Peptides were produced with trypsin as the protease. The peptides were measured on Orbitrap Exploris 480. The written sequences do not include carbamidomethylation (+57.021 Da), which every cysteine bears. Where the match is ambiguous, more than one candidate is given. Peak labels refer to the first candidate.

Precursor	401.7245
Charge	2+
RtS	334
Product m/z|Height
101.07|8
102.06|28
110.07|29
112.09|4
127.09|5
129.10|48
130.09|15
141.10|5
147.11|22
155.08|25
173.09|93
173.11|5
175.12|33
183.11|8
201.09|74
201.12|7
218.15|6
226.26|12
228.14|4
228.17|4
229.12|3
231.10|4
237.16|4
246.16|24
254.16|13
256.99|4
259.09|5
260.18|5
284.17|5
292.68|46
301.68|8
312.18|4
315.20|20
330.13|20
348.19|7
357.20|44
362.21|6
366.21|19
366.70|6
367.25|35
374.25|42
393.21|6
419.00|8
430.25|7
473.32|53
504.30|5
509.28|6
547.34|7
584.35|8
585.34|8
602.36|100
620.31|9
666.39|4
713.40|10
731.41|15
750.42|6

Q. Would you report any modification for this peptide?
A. No.

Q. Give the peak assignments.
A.
y5 602.36
a2 173.09
b2 201.09
y4 473.32
y5-18^2+ 292.68
y6-18^2+ 357.20
y3 374.25
y1 175.12
Imm-E 102.06
y2 246.16
b3 330.13
y6^2+ 366.21
y6 731.41
y6-18 713.40
y5-18 584.35
y5-17 585.34
y5^2+ 301.68
internal EE 259.09
Imm-R-17 112.09
internal VK 228.17
y4^2+ 237.16
internal EE-28 231.10

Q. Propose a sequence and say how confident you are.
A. AEEVKAR (prob. 0.99)

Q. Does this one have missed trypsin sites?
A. The sequence shows 1: after K5.

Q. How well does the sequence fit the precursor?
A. The m/z should be 401.7245 in theory, so the error is 0.0 ppm.

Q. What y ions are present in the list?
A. y1, y2, y3, y4, y5 and y6.

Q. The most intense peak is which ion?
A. Assignment for m/z 602.36: y5, i.e. the last 5 residues (EVKAR), charge 1+.